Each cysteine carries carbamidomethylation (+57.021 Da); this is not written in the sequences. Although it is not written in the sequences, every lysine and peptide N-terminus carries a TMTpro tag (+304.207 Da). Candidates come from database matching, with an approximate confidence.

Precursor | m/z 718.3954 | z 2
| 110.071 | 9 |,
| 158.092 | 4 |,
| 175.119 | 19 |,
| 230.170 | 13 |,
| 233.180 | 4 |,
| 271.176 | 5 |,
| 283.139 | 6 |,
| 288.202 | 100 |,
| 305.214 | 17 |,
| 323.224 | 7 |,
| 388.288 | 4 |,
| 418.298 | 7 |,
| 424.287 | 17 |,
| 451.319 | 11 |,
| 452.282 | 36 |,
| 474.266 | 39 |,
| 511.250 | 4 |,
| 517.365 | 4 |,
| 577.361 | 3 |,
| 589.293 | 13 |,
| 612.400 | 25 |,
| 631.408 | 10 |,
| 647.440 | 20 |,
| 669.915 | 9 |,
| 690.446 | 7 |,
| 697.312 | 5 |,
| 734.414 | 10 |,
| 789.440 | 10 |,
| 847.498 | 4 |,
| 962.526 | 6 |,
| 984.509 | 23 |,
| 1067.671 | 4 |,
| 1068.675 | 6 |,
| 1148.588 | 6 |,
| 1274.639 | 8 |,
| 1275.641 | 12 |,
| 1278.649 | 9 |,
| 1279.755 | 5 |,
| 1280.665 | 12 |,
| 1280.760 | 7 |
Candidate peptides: {"FPGQLN(deam)ADLR": "99%"}
Elemental formula: C58[13C]7H103N15[15N]2O19 | Share of listed intensity explained: 60% | Bonds covered: 6 of 9 | Order not shown by the fragments: P2-Q4, A7-D8
Peaks accounted for:
| 110.071 | 9 | none,
| 158.092 | 4 | y1-17,
| 175.119 | 19 | y1,
| 230.170 | 13 | none,
| 233.180 | 4 | none,
| 271.176 | 5 | y2-17,
| 283.139 | 6 | int(PGQ),
| 288.202 | 100 | y2,
| 305.214 | 17 | intact tag,
| 323.224 | 7 | none,
| 388.288 | 4 | none,
| 418.298 | 7 | none,
| 424.287 | 17 | a1,
| 451.319 | 11 | none,
| 452.282 | 36 | b1,
| 474.266 | 39 | y4,
| 511.250 | 4 | int(PGQLN(deam)),
| 517.365 | 4 | none,
| 577.361 | 3 | none,
| 589.293 | 13 | y5,
| 612.400 | 25 | none,
| 631.408 | 10 | none,
| 647.440 | 20 | none,
| 669.915 | 9 | none,
| 690.446 | 7 | none,
| 697.312 | 5 | none,
| 734.414 | 10 | b4,
| 789.440 | 10 | none,
| 847.498 | 4 | b5,
| 962.526 | 6 | b6,
| 984.509 | 23 | y9,
| 1067.671 | 4 | none,
| 1068.675 | 6 | none,
| 1148.588 | 6 | b8,
| 1274.639 | 8 | none,
| 1275.641 | 12 | none,
| 1278.649 | 9 | none,
| 1279.755 | 5 | none,
| 1280.665 | 12 | none,
| 1280.760 | 7 | none

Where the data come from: The sample comes from Homo sapiens. The protease here was trypsin. Fragmentation by HCD; spectra measured on Orbitrap Exploris 480.